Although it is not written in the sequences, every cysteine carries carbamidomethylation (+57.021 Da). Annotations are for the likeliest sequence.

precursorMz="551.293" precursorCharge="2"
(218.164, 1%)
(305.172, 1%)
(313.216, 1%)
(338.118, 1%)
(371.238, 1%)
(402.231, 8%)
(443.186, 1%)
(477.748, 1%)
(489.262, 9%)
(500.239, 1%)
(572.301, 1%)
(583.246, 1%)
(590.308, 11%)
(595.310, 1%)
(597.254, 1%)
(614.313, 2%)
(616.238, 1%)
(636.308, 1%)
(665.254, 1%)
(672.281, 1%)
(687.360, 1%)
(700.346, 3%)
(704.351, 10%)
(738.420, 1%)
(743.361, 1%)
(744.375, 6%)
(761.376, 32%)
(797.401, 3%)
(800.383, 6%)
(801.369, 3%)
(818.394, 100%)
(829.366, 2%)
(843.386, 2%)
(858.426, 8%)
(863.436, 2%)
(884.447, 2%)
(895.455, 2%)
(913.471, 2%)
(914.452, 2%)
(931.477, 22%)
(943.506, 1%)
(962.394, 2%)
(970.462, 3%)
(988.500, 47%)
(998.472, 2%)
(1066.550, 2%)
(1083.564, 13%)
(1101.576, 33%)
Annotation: {"818.394": "y9", "988.500": "y11", "1101.576": "precursor", "761.376": "y8", "931.477": "y10", "590.308": "y6", "704.351": "y7", "489.262": "y5", "402.231": "y4", "800.383": "y9-H2O", "797.401": "b9", "801.369": "y9-NH3", "914.452": "y10-NH3", "884.447": "b10", "913.471": "y10-H2O", "572.301": "y6-H2O", "743.361": "y8-H2O", "595.310": "b7-H2O"}
Leading candidate: LGLGGNTSPSAK (confidence 99%)
Mods: none | Share of listed intensity explained: 81% | Backbone bonds with an ion: 10 of 11 | Measured neutral mass: 1100.571 Da

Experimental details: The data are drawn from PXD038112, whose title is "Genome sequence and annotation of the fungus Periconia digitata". Sampled organism(s): Periconia digitata. The sample: strain: Y3 (CNCM I-4278); material: mycelium. Digestion protease: trypsin. The spectra were recorded on timsTOF Pro.